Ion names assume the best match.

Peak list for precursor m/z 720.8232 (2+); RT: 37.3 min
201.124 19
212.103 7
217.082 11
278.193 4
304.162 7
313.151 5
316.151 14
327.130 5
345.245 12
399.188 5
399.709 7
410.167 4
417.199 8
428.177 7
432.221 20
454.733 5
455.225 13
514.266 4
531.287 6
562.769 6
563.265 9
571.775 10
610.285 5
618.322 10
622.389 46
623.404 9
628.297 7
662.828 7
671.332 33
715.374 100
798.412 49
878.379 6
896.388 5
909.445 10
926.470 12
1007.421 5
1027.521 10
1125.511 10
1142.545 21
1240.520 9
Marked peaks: 715.374 [y6+], 798.412 [y7-H3PO4+], 1142.545 [y10-H3PO4+], 432.221 [y3+], 201.124 [b2+], 316.151 [b3+], 926.470 [y8-H3PO4+], 217.082 [int. DT], 571.775 [y10-H3PO4++], 618.322 [y5+], 1027.521 [y9-H3PO4+], 1240.520 [y10+], 417.199 [b4+], 399.709 [y7-H3PO4++], 304.162 [y2+], 628.297 [b6-H3PO4+], 531.287 [y4+], 878.379 [y7-H2O+], 1007.421 [y8-NH3+], 399.188 [b4-H2O+], 896.388 [y7+], 514.266 [y4-NH3+]
Peptide matches: {"SIDTQT[+79.9663]PSVQER": "99%"}
Calculated mass: 1439.6294 Da; Precursor mass error: +1.7 ppm; Matched intensity: 64%; Protein match: Glucocorticoid-induced transcript 1 protein (GLCCI1, Q86VQ1); Protein's organism: Homo sapiens; Measured neutral mass: 1439.632 Da

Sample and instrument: Sample: Homo sapiens. Enzymatic digestion was performed using trypsin. The mass spectrometer used was Q Exactive HF-X, with HCD as the fragmentation method.